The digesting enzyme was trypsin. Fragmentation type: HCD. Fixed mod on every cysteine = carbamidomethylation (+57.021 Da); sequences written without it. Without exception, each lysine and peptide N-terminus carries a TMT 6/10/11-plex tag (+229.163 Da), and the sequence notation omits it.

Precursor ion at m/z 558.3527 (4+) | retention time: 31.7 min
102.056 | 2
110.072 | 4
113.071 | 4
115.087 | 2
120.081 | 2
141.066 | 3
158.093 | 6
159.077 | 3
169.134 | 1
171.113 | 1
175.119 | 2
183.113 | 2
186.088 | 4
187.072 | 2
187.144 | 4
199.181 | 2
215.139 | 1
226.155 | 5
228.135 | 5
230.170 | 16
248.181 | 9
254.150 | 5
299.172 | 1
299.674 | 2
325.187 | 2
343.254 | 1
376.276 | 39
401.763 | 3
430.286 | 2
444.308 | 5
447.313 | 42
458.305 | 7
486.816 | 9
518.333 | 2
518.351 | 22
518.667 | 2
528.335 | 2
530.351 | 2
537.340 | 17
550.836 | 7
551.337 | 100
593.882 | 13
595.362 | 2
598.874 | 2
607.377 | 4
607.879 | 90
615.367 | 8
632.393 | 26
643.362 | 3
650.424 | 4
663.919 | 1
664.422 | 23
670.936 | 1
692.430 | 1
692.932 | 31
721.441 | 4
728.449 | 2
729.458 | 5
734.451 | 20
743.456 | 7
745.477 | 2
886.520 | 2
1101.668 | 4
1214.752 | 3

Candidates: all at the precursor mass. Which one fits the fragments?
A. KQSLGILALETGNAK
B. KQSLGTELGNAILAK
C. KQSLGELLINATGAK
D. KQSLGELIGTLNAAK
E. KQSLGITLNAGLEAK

It's D: KQSLGELIGTLNAAK.

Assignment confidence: 99%
What each peak is: 551.34 (b6 2+), 607.88 (b7 2+), 447.31 (y2), 376.28 (y1), 692.93 (b9 2+), 632.39 (y4), 664.42 (b8 2+), 518.35 (y3), 734.45 (b10-H2O 2+), 230.17 (cleaved tag), 486.82 (b5 2+), 615.37 (y4-NH3), 743.46 (b10 2+), 458.31 (b4 2+), 158.09 (int. NA-CO), 228.14 (int. LN), 187.14 (int. TL-CO), 1101.67 (b6), 186.09 (int. NA), 401.76 (b3 2+), 1214.75 (b7), 141.07 (int. GT-H2O), 159.08 (int. GT), 598.87 (b7-H2O 2+), 430.29 (y2-NH3), 745.48 (y5), 728.45 (y5-NH3), 102.06 (E immonium), 886.52 (y7-NH3), 187.07 (int. GE), 299.17 (int. LNA), 215.14 (int. TL), 171.11 (int. LG)